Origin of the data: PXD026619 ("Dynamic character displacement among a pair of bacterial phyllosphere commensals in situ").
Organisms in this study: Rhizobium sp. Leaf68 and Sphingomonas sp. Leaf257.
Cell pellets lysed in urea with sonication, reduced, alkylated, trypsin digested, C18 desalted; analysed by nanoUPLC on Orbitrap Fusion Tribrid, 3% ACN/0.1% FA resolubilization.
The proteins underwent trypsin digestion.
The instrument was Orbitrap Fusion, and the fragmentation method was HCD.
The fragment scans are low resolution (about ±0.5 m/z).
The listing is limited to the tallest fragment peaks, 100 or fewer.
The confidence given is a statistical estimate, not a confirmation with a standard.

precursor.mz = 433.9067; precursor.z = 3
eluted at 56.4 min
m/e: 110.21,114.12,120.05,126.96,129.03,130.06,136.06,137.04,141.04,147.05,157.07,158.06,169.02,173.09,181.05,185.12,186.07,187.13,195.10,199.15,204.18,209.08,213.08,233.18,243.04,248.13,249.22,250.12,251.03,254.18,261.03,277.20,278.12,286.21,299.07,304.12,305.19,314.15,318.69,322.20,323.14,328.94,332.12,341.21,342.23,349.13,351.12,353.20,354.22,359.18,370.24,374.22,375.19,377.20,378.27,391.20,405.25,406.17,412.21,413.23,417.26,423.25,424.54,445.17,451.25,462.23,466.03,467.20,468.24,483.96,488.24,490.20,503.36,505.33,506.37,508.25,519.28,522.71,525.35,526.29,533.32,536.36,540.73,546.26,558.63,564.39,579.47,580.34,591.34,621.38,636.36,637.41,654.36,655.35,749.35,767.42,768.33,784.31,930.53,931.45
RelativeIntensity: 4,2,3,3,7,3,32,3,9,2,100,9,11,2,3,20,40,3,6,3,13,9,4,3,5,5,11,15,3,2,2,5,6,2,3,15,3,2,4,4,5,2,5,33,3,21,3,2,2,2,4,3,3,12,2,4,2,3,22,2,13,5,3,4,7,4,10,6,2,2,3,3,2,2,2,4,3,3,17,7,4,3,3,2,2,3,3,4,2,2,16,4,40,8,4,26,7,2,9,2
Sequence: AIANYLEIAHGK (near certain, 99%)
Mods: none
Elemental formula: C59H94N16O17
Calculated monoisotopic mass: 1298.6983 Da
Backbone bonds with an ion: 10 of 11
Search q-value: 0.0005
Residues the ladder does not order: A1-I2
Interpreted peaks: 157.07 = a2; 186.07 = y2-H2O or b4++; 654.36 = y6; 341.21 = y3; 136.06 = Y immonium; 767.42 = y7; 412.21 = y4; 349.13 = y9+++; 185.12 = b2; 525.35 = y5; 636.36 = y6-H2O; 204.18 = y2; 466.03 = y8++; 930.53 = y8; 655.35 = y6 13C; 768.33 = y7 13C; 526.29 = y5 13C; 637.41 = y6-H2O 13C; 533.32 = b5; 370.24 = b4; 147.05 = y1; 413.23 = y4 13C; 931.45 = y8 13C; 353.20 = b4-NH3